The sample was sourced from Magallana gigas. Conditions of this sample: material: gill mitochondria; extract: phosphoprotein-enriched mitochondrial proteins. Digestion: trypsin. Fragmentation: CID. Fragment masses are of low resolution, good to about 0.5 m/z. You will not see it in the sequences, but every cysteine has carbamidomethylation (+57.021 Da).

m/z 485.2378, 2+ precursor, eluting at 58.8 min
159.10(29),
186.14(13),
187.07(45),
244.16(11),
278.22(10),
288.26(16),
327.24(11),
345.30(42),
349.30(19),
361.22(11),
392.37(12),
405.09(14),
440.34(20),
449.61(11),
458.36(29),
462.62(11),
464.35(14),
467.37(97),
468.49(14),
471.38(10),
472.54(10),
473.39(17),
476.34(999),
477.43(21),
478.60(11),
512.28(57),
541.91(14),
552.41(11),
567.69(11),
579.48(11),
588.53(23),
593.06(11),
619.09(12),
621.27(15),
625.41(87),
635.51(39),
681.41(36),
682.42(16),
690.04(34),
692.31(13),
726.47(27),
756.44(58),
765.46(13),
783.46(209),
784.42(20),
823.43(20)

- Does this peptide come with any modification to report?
  The answer is no.

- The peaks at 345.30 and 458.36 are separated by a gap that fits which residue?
  For a gap of 113.06, the match is leucine or isoleucine (L/I), with residue mass 113.08.

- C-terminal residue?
  Lysine (K).

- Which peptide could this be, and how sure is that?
  DAGTLYAMK
Posterior probability: 0.99

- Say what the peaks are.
  512.28 → y(4)
625.41 → y(5)
726.47 → y(6)
783.46 → y(7)
187.07 → b(2)
345.30 → b(4)
458.36 → b(5)
823.43 → b(8)
159.10 → a(2)
476.34 → precursor-H2O^2+
784.42 → y(7) iso1

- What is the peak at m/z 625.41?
  m/z 625.41: y(5), the last 5 residues (LYAMK), charge 1+.

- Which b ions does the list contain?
  b2, b4, b5 and b8.

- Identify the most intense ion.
  m/z 476.34 is precursor-H2O^2+: the whole peptide after loss of water.